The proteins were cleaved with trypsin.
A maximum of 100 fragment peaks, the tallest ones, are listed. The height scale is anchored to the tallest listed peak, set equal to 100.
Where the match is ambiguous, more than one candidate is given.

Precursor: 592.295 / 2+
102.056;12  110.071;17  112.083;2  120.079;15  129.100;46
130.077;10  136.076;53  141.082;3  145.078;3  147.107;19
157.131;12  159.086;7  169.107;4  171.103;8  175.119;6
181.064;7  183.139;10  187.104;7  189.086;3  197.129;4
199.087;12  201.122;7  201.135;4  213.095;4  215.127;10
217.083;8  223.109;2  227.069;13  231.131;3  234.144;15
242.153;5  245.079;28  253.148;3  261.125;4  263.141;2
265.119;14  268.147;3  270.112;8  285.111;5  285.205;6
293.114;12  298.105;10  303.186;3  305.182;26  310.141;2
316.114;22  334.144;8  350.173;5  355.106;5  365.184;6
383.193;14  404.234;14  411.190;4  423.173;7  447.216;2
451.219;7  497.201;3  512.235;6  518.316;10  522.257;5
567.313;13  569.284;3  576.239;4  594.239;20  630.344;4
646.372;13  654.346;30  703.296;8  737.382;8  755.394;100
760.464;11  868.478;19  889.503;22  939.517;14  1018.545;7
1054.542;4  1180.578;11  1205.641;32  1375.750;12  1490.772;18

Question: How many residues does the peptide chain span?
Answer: Its length is 11 residues.

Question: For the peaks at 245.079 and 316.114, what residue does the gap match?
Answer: They sit 71.035 apart, and that matches alanine (A) (residue mass 71.037).

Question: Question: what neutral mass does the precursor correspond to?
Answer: The expression (m/z − 1.00728) × 2 evaluates to 1182.575 Da.

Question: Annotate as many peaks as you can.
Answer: y2 +SK at 234.144, y3 +A at 305.182, y5 +YV at 567.313, y6 +S at 654.346, y7 +T at 755.394, y8 +I at 868.478, y9 +A at 939.517, y10 +D at 1054.542, b2 +ED at 245.079, b3 +A at 316.114, y7-H2O at 737.382, b2-H2O at 227.069, b3-H2O at 298.105, b4-H2O at 411.190, b5-H2O at 512.235, a1 at 102.056, a2 at 217.083, internal-TS at 189.086, internal-YV at 263.141, internal-SYV at 350.173, internal-TSYV at 451.219, immonium Y at 136.076

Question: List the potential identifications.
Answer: EDAITSYVASK
Match probability: 99%

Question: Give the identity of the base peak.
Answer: The annotation at m/z 755.394 is y7, which stands for the last 7 residues (TSYVASK), charge 1+.

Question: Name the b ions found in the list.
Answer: b2 and b3.